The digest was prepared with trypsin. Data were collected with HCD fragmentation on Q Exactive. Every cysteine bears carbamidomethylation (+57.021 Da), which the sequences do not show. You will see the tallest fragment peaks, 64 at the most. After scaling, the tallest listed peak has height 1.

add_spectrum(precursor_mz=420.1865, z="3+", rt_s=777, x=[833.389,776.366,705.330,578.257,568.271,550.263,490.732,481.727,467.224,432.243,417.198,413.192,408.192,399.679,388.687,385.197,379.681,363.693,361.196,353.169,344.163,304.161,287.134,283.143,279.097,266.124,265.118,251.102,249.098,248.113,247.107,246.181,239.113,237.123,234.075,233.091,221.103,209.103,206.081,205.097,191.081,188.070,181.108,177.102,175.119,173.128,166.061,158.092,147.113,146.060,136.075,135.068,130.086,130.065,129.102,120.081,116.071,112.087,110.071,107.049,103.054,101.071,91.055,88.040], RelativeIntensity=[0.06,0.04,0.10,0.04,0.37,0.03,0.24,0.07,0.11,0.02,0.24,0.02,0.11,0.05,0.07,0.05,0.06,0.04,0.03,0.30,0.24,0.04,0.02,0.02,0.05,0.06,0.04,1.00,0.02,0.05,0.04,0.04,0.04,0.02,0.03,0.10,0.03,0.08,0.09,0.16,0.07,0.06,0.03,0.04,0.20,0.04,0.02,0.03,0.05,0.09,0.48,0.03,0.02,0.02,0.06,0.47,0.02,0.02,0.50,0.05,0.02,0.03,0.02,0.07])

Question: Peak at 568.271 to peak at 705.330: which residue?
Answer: The gap equals 137.059 and corresponds to histidine (H), which has a residue mass of 137.059.

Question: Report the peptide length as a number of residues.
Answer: Number of residues: 10.

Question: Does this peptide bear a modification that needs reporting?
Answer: No modifications to list.

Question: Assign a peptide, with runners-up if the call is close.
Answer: DYFGAHTYER
Estimated probability: 0.99
Lower-ranked matches: -

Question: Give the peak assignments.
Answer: 251.102: a2, 110.071: immonium H, 136.075: immonium Y, 120.081: immonium F, 568.271: y4, 353.169: y5 2+, 344.163: y5-H2O 2+, 417.198: y7 2+, 490.732: y8 2+, 175.119: y1, 205.097: internal-FG, 467.224: y3, 408.192: y7-H2O 2+, 705.330: y5, 209.103: internal-AH, 88.040: a1, 388.687: y6 2+, 481.727: y8-H2O 2+, 833.389: y7, 266.124: internal-GAH, 379.681: y6-H2O 2+, 279.097: b2, 247.107: internal-TY-H2O, 177.102: internal-FG-CO, 304.161: y2, 239.113: internal-HT, 776.366: y6, 265.118: internal-TY, 181.108: internal-AH-CO, 550.263: y4-H2O, 158.092: y1-NH3, 221.103: internal-HT-H2O, 287.134: y2-NH3, 112.087: immonium R-NH3, 413.192: internal-FGAH, 237.123: internal-TY-CO

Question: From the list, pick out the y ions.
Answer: y1, y2, y3, y4, y5, y6, y7 and y8.

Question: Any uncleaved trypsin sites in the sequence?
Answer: No site was missed.

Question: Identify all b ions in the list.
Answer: b2.

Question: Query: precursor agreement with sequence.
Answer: The m/z should be 420.1878 in theory, so the error is -3.0 ppm.